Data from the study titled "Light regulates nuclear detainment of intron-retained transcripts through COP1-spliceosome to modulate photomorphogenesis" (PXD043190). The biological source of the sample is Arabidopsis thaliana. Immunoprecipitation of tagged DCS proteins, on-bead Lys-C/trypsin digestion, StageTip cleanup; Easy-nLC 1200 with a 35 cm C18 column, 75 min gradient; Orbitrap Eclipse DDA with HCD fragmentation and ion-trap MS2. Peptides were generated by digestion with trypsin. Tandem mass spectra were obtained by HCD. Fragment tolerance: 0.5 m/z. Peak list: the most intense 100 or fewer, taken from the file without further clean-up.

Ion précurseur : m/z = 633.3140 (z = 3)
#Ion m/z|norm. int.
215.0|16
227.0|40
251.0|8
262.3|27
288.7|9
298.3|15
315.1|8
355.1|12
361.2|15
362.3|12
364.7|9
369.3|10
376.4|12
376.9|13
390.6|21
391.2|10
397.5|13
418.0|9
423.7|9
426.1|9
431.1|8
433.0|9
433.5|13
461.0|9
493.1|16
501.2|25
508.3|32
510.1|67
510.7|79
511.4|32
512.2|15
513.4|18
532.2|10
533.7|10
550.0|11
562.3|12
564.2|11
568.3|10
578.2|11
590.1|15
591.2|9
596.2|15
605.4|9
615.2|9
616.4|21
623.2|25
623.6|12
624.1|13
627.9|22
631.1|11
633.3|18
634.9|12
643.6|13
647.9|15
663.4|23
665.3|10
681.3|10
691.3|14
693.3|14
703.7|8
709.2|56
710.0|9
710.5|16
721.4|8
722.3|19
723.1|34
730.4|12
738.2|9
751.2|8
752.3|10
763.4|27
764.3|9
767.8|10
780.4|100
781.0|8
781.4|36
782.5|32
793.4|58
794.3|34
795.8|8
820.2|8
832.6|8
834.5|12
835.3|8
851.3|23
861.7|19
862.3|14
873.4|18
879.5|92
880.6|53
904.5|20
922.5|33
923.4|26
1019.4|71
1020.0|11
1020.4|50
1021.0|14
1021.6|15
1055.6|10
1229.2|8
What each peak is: 262.3 [y2]; 361.2 [y3]; 508.3 [y4]; 510.7 [y9(2+)]; 568.3 [a5]; 596.2 [b5]; 605.4 [y5-H2O]; 681.3 [a6]; 709.2 [b6]; 722.3 [y6]; 752.3 [a7]; 763.4 [b7-NH3]; 764.3 [b7-NH3 iso1]; 780.4 [b7]; 793.4 [y7]; 794.3 [y7 iso1]; 879.5 [b8]; 880.6 [b8 iso1]; 922.5 [y8]; 1019.4 [y9]
Putative peptide: SENQHLAVPEAVDFVDK (0.99)
PTMs: none
Matched intensity: 38%
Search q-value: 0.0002
Specificity: one end was not made by the enzyme